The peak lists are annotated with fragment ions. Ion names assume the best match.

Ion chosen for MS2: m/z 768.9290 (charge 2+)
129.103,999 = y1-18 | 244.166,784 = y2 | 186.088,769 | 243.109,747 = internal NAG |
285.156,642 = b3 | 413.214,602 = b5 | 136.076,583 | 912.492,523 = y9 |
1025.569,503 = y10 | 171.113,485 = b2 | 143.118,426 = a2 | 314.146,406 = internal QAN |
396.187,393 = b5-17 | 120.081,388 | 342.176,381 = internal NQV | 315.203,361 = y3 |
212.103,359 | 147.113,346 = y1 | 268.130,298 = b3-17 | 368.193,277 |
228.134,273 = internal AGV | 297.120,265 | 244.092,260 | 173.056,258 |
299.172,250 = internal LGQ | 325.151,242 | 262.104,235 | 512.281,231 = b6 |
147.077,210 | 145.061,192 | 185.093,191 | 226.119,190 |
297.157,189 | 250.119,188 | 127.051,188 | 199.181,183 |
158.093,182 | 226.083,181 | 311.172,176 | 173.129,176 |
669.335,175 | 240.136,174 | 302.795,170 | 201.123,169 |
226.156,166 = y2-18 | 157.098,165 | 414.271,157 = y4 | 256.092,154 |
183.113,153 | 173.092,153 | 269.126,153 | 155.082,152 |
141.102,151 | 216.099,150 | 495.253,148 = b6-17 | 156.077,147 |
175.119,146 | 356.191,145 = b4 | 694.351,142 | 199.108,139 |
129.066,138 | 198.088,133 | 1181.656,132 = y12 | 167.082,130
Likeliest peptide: AVNAGVLGQANQVAPK 99%
Modifications: none
Error: +0.9 ppm
Backbone bonds with an ion: 10 of 15
Measured neutral mass: 1535.843 Da
Order taken from the database: A1-V2, G8-Q12

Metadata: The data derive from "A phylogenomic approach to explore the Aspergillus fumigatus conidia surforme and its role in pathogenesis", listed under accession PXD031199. The sample: material: conidial surface peptides (trypsin shaving); medium: potato dextrose agar. Digestion: trypsin. Instrument used: Q Exactive HF.